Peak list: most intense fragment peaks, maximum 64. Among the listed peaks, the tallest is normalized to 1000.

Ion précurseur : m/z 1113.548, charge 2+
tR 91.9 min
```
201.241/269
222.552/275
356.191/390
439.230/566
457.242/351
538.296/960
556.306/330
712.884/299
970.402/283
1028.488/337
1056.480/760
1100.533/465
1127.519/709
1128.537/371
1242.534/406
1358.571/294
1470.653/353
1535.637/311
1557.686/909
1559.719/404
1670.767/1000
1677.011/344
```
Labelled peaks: y9 at 1056.480 | y10 at 1127.519 | y11 at 1242.534 | y13 at 1470.653 | y14 at 1557.686 | y15 at 1670.767 | y19^2 at 1028.488 | b4 at 356.191 | b5 at 457.242 | b6 at 556.306 | b5-H2O at 439.230 | b6-H2O at 538.296
Assignment: AVNATVISLDDAPKGYSDFDK 90%
Modified residues: none
Elemental formula: C98H152N24O35
Calculated monoisotopic mass: 2225.0852 Da
Explained intensity: 68%
Backbone bonds with an ion: 9 of 20
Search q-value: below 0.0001
Protein: Dehydrogenase (BATR1942_18190, A0ABM5M369)
Taxon: Bacillus atrophaeus
Neutral mass: 2225.081 Da
Order taken from the database: A1-V2, N3-A4, L9-D10, P13-K21

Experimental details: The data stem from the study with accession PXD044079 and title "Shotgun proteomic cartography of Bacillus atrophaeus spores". The sample comes from Bacillus atrophaeus ATCC 9372. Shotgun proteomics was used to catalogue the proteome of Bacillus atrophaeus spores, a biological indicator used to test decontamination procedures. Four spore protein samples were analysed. Conditions of this sample: strain: ATCC 9372; material: spores; extract: SDS-PAGE single band, trypsin digest. Digestion protease: trypsin. Measurements were performed with Q Exactive HF as the instrument.